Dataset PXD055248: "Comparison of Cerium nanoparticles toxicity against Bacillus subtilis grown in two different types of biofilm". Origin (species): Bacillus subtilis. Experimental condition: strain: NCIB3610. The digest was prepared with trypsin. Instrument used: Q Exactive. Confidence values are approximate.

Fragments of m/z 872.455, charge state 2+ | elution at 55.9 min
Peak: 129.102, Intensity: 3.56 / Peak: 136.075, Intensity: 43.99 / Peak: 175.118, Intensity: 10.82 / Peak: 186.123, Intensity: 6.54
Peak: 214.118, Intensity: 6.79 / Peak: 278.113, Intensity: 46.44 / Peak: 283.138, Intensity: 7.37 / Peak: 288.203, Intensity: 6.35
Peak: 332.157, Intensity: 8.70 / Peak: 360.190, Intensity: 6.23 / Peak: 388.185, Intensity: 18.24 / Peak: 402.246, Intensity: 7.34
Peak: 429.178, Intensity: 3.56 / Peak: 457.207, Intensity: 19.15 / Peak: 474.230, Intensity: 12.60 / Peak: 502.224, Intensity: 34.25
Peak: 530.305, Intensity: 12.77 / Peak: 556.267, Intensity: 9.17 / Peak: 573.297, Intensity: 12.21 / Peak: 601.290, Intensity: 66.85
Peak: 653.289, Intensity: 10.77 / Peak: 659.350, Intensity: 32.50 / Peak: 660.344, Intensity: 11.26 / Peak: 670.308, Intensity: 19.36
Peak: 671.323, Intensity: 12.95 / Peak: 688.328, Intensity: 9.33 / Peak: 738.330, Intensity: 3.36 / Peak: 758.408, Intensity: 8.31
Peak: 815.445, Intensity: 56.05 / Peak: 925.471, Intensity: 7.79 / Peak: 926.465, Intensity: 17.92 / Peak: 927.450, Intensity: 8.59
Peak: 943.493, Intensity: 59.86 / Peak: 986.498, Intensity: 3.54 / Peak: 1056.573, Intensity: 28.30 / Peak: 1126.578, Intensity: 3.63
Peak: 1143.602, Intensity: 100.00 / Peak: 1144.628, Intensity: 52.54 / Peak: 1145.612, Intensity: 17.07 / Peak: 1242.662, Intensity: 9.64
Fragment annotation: 175.118 is y1; 288.203 is y2; 402.246 is y3; 530.305 is y4; 659.350 is y5; 758.408 is y6; 815.445 is y7; 943.493 is y8; 1056.573 is y9; 1143.602 is y10; 1242.662 is y11; 388.185 is b3; 502.224 is b4; 601.290 is b5; 688.328 is b6; 986.498 is b9; 925.471 is y8-18; 926.465 is y8-17; 1126.578 is y10-17; 670.308 is b6-18; 360.190 is a3; 474.230 is a4; 573.297 is a5; 186.123 is int NV-28; 214.118 is int NV; 278.113 is int YN; 136.075 is Imm-Y
Peptide matches:
* (pyro)-QLYNVSIQGVEQNLR | very high, 99%
Molecular formula: C76H122N22O25 | Intensity explained: 79% | Bond coverage: 12 of 14 | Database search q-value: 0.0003 | Source protein: Spore coat protein F (cotF, P23261) | Position in protein: 43-57 | Taxon: Bacillus subtilis | Precursor neutral mass: 1742.895 Da